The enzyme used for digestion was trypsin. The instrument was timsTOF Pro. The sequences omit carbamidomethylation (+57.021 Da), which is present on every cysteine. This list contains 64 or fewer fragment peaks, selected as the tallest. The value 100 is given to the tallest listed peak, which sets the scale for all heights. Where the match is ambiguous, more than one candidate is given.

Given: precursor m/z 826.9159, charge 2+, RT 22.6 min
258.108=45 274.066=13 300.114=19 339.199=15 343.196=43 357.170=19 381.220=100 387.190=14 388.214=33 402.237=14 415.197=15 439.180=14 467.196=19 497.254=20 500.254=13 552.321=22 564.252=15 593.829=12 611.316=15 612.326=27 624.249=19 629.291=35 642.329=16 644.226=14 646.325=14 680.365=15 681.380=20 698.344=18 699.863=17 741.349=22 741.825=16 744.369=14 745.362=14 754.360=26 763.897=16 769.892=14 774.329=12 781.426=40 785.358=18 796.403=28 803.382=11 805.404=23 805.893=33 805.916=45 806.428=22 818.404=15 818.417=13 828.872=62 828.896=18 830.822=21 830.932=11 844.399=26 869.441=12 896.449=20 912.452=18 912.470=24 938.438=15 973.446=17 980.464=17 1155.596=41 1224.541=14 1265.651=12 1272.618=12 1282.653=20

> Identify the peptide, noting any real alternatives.
AADLQLEMTQK[+43.0058]PHK 90%

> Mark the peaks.
b3+ 258.108
y3+ 381.220
y4+ 552.321
b6+ 612.326
b13-NH3++ 745.362
y6+ 781.426
prec-NH3++ 818.417
y7+ 912.470
b9+ 973.446
y10-NH3+ 1265.651
b11+ 1272.618
y10+ 1282.653

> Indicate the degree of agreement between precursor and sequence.
The m/z should be 826.9249 in theory, so the error is -10.8 ppm.

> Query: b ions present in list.
b3, b6, b9 and b11.

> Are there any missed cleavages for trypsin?
Zero missed sites.